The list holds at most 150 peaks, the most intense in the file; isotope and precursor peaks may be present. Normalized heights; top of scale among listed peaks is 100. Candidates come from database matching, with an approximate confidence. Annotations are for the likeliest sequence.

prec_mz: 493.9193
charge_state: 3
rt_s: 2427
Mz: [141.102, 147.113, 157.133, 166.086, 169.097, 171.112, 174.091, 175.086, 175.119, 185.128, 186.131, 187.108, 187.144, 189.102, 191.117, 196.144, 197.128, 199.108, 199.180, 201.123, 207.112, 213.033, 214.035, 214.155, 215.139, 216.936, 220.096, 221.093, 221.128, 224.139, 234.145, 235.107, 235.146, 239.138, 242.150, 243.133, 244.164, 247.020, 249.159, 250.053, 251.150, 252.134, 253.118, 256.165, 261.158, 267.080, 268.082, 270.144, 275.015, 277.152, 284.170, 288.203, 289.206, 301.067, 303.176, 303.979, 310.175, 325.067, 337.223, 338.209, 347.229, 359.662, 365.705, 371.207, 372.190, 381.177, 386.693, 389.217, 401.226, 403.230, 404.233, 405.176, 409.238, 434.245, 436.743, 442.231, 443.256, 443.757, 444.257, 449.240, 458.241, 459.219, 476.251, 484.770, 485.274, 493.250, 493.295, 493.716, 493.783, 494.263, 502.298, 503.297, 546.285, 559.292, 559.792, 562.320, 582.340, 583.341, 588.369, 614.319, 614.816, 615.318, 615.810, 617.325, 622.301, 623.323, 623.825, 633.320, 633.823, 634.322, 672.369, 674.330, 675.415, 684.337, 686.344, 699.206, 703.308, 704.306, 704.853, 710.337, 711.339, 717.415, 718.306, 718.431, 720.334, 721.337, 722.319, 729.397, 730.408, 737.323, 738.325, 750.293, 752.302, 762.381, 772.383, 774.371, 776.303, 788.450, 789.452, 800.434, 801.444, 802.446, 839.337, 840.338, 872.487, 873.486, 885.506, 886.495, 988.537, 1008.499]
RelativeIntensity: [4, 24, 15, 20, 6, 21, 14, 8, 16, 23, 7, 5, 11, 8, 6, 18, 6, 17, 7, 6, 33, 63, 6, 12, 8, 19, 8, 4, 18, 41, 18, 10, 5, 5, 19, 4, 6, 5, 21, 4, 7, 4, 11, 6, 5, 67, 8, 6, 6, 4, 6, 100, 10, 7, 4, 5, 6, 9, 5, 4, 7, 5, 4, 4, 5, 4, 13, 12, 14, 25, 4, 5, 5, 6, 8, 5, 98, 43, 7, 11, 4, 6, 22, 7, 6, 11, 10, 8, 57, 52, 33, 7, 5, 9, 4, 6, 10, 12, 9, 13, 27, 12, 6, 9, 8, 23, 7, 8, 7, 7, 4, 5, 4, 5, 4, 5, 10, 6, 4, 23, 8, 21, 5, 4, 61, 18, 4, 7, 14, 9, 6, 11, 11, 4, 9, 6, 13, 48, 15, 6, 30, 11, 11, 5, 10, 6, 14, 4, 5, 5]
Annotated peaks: 147.113: y1, 207.112: a2, 235.107: b2, 261.158: y2, 559.292: y9^2+, 559.792: y9^2+ isotope, 614.319: y10-H2O^2+, 614.816: y10-NH3^2+, 615.318: y10-NH3^2+ isotope, 623.323: y10^2+, 623.825: y10^2+ isotope, 704.853: y11^2+, 988.537: y8
What it could be:
- AYQEELSRELNK [0.90]
Mods: none
Formula: C63H102N18O23
Backbone bonds with an ion: 6 of 11
Protein: TRIO and F-actin binding protein (TRIOBP, F6RV75)
Neutral mass: 1478.736 Da
Order taken from the database: E5-L10
Apparently also in the isolation window: TPAEQLLSK, 2+, precursor 493.78. Ions: 199.108: b2, 234.145: y2, 270.144: b3, 347.229: y3, 588.369: y5, 717.415: y6, 788.450: y7, 885.506: y8

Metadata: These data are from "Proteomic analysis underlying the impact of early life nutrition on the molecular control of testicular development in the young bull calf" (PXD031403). The sample comes from Bos taurus. Sample details: material: testes parenchyma. Protease for the digest: trypsin. Mass spectrometer Q Exactive, fragmentation HCD.